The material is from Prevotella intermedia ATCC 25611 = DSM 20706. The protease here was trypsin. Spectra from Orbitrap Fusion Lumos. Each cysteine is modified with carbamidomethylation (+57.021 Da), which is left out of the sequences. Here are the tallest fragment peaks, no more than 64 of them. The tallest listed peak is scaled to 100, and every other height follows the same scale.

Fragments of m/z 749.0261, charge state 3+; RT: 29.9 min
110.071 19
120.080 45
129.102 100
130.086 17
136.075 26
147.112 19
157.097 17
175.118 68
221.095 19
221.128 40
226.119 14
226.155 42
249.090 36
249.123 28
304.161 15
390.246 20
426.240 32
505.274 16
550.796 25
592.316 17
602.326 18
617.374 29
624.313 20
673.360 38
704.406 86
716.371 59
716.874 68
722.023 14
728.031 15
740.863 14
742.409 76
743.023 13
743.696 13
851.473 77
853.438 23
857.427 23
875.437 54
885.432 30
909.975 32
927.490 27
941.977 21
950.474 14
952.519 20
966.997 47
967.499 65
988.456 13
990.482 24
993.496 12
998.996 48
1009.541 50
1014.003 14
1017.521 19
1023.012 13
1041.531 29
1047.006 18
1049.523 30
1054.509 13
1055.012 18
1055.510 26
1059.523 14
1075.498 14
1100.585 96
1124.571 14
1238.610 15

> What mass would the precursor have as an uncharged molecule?
2244.056 Da, from (m/z − 1.00728) × 3.

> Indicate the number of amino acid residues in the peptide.
Its length is 19 residues.

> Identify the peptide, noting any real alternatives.
M[+15.9949]TNIDRLM[+15.9949]NDGTFSNLSKR (high)

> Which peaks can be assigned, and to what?
y1 (175.118) | y3 (390.246) | y5 (617.374) | y6 (704.406) | y7 (851.473) | y7++ (426.240) | y8 (952.519) | y9 (1009.541) | y9++ (505.274) | y10 (1124.571) | y11 (1238.610) | y15++ (885.432) | y16++ (941.977) | y17++ (998.996) | y18++ (1049.523) | b2 (249.090) | y13-H2O++ (740.863) | y15-CH4SO++ (853.438) | y16-CH4SO++ (909.975) | y17-CH4SO++ (966.997) | y17-NH3++ (990.482) | y18-CH4SO++ (1017.521) | a2 (221.095) | precursor-H2O+++ (743.023) | imm(F) (120.080) | y17-CH4SO++ M+1 (967.499)
Another precursor seems to contribute: KNAAGEFELDKNGQPIVEER (3+), giving y2 (304.161) | y6 (742.409) | y8 (927.490) | y9 (1041.531) | b10 (1075.498)